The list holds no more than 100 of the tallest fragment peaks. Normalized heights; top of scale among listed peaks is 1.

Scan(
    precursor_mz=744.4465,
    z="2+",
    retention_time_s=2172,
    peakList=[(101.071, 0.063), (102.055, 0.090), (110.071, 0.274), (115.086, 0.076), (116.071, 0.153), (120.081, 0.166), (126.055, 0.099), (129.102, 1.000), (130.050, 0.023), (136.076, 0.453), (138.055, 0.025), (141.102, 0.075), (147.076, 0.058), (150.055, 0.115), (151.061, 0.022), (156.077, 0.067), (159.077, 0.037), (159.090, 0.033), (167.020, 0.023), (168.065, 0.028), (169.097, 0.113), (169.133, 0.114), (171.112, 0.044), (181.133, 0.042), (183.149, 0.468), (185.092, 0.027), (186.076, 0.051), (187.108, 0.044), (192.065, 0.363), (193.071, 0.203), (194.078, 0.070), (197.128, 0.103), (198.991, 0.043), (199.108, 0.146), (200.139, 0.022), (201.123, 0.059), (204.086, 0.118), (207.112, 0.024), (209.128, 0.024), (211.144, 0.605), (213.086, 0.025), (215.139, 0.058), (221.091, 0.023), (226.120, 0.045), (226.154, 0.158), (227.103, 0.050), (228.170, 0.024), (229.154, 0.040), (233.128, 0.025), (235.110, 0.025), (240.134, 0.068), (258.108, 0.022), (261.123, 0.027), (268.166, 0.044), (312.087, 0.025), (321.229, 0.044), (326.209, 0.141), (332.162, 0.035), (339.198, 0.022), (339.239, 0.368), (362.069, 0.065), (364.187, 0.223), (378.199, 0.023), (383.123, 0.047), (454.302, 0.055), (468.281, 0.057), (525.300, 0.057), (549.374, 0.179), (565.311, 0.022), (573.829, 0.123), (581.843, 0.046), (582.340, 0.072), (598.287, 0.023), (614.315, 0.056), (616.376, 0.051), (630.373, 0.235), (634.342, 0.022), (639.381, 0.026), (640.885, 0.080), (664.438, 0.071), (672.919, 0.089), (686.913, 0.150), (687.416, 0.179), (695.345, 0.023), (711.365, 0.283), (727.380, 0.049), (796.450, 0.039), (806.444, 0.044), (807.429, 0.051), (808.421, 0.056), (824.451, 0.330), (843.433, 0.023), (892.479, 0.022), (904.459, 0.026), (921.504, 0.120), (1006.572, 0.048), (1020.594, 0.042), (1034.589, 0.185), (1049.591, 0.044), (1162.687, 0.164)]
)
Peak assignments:
y(1)+ +P 116.071
y(2)+ +I 229.154
y(3)+ +P 326.209
y(4)+ +K 454.302
y(6)+ +PI 664.438
y(11)++ 639.381
b(2)+ +IP 211.144
b(3)+ +K 339.239
b(4)+ +E 468.281
b(6)+ +NE 711.365
b(7)+ +L 824.451
b(8)+ +P 921.504
b(9)+ +I 1034.589
b(10)+ +K 1162.687
b(10)++ 581.843
b(11)++ +P 630.373
b(12)++ +I 686.913
b(3)-H2O+ 321.229
b(7)-H2O+ 806.444
b(7)-NH3+ 807.429
a(2)+ 183.149
internal-PIKPI 549.374
Imm-E 102.055
b(12)++ M+1 687.416
Best hit: IPKENELPIKPIP
ID confidence: 0.99
Modifications: none
Chemical formula: C70H118N16O19
Theoretical neutral mass: 1486.8759 Da
Mass error: +1.7 ppm
Bonds covered: 10 of 12
Protein: Uncharacterized protein LOC103510411 isoform X1 (LOC103510411, A0A1S4ED84)
Protein positions: 145-157
Residues the ladder does not order: I1-P2, N5-E6

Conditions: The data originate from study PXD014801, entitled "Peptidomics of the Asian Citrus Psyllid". Origin (species): Diaphorina citri. Data were acquired on peptides that had not been treated with a protease. Mass spectrometer used: Orbitrap Fusion Lumos.